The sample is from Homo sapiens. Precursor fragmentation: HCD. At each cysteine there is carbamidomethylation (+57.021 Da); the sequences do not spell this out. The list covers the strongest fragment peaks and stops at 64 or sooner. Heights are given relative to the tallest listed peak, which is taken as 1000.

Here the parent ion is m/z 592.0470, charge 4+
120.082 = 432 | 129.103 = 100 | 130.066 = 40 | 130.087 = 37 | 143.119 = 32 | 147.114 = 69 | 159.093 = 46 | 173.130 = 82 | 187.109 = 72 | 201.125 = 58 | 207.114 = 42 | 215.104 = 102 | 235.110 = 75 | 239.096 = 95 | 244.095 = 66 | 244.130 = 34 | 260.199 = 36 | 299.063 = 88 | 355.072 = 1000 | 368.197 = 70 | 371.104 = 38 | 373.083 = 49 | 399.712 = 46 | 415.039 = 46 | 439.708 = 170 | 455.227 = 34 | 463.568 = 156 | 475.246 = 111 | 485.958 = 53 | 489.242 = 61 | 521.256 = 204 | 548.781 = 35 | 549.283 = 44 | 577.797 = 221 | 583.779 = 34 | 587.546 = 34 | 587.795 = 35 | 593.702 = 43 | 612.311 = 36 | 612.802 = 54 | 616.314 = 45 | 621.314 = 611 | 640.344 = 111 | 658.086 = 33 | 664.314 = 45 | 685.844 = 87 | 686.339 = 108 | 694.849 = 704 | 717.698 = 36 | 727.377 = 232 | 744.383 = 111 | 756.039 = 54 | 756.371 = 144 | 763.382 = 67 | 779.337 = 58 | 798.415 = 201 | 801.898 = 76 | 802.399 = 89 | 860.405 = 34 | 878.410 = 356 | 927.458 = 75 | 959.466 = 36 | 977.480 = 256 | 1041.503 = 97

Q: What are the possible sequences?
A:
* VDKWSFDVFSLNEASGDHALK (near certain)

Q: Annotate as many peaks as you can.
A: 120.082 = immonium F | 129.103 = y1-H2O | 130.087 = y1-NH3 | 147.114 = y1 | 159.093 = immonium W | 173.130 = int SL-CO | 187.109 = a2 | 201.125 = int SL | 207.114 = int SF-CO | 215.104 = b2 | 235.110 = int SF | 244.095 = int NE | 244.130 = int DK | 260.199 = y2 | 399.712 = y8^2 | 439.708 = b7^2 | 455.227 = y9-H2O^2 | 463.568 = y13^3 | 489.242 = b8^2 | 521.256 = y10^2 | 549.283 = int KWSF | 577.797 = y11^2 | 587.546 = parent-H2O^4 | 587.795 = parent-NH3^4 | 612.311 = y12-H2O^2 | 612.802 = y12-NH3^2 | 616.314 = b5 | 621.314 = y12^2 | 640.344 = y6 | 685.844 = y13-H2O^2 | 686.339 = y13-NH3^2 | 694.849 = y13^2 | 717.698 = y19^3 | 727.377 = y7 | 744.383 = y14^2 | 756.039 = y20^3 | 756.371 = y20^3 iso1 | 763.382 = b6 | 798.415 = y8 | 801.898 = y15^2 | 802.399 = y15^2 iso1 | 860.405 = b7-H2O | 878.410 = b7 | 927.458 = y9 | 959.466 = b8-H2O | 977.480 = b8 | 1041.503 = y10

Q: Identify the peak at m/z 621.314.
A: At m/z 621.314: y12^2, corresponding to the last 12 residues (SLNEASGDHALK), charge 2+.

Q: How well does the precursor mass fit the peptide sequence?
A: Theory gives m/z 592.0419; the error is then +8.6 ppm.

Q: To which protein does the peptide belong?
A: Dual specificity calcium/calmodulin-dependent 3',5'-cyclic nucleotide phosphodiesterase 1C (PDE1C, Q14123), residues 166 to 186.

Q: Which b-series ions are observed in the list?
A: b2, b5, b6, b7 and b8.